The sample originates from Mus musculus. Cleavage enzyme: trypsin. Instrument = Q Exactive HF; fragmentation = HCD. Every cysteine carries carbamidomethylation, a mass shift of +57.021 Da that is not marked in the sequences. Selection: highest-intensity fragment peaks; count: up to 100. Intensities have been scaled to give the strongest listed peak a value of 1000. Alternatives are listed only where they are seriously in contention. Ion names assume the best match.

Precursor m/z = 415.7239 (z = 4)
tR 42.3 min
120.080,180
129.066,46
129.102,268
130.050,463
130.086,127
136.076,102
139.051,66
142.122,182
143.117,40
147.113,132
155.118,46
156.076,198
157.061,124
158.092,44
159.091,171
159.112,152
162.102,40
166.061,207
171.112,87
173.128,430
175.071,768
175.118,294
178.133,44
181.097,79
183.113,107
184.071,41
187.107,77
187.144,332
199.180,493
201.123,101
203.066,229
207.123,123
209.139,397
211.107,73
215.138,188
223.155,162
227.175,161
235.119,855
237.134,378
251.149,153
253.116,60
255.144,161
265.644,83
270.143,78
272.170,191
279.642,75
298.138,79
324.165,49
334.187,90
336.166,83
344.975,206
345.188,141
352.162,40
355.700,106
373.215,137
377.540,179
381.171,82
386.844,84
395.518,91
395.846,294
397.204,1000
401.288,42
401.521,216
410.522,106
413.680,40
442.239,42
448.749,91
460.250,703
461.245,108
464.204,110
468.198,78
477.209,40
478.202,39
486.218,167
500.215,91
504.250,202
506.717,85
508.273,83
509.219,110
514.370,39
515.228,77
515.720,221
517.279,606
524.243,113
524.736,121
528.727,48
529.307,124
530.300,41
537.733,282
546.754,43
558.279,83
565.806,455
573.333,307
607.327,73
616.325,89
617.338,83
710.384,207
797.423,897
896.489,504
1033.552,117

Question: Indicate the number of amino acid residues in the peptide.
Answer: Peptide length = 15 residues.

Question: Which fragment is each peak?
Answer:
175.118	y_1 +R
272.170	y_2 +P
373.215	y_3 +T
460.250	y_4 +S
573.333	y_5 +L
355.700	y_6 2+ +H
797.423	y_7 +S
896.489	y_8 +V
448.749	y_8 2+
1033.552	y_9 +H
517.279	y_9 2+
345.188	y_9 3+
565.806	y_10 2+ +P
377.540	y_10 3+
616.325	y_11 2+ +T
203.066	b_2 +DS
158.092	y_1-NH3
255.144	y_2-NH3
442.239	y_4-H2O
508.273	y_9-H2O 2+
607.327	y_11-H2O 2+
298.138	b_3-H2O
175.071	a_2
324.165	internal-HVS
334.187	internal-PHV
336.166	internal-TPH
558.279	internal-PHVSH

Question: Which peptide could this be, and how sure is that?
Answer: DSLITPHVSHLSTPR [99%]

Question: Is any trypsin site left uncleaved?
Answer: Missed sites: 0.